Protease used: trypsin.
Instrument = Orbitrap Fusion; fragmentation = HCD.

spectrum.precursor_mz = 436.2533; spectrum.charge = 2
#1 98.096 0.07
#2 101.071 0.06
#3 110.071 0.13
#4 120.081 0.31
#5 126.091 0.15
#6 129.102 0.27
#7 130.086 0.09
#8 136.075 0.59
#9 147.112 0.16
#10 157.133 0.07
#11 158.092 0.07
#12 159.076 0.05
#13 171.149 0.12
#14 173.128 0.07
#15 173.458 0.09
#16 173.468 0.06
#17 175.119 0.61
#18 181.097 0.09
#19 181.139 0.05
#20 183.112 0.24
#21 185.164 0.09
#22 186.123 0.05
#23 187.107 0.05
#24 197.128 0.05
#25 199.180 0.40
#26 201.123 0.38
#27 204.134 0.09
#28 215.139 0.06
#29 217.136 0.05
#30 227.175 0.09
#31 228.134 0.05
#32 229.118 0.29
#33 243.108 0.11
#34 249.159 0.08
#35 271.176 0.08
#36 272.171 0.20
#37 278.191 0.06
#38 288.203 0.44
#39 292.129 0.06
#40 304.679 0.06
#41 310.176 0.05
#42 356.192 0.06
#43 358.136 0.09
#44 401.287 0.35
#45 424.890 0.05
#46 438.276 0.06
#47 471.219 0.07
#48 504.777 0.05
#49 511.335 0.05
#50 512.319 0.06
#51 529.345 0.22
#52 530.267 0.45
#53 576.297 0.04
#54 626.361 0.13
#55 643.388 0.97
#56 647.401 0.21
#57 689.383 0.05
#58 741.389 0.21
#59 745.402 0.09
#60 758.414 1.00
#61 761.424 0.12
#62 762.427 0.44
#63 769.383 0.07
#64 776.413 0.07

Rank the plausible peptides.
IDNQILR
How sure: confident, 99%
Runners-up: none close

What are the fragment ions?
175.12 (y1) | 288.20 (y2) | 401.29 (y3) | 529.35 (y4) | 643.39 (y5) | 758.41 (y6) | 229.12 (b2) | 471.22 (b4) | 158.09 (y1-NH3) | 271.18 (y2-NH3) | 511.34 (y4-H2O) | 512.32 (y4-NH3) | 626.36 (y5-NH3) | 741.39 (y6-NH3) | 201.12 (a2) | 199.18 (internal IL-CO) | 227.18 (internal IL) | 243.11 (internal NQ) | 356.19 (internal NQI) | 358.14 (internal DNQ) | 101.07 (imm Q)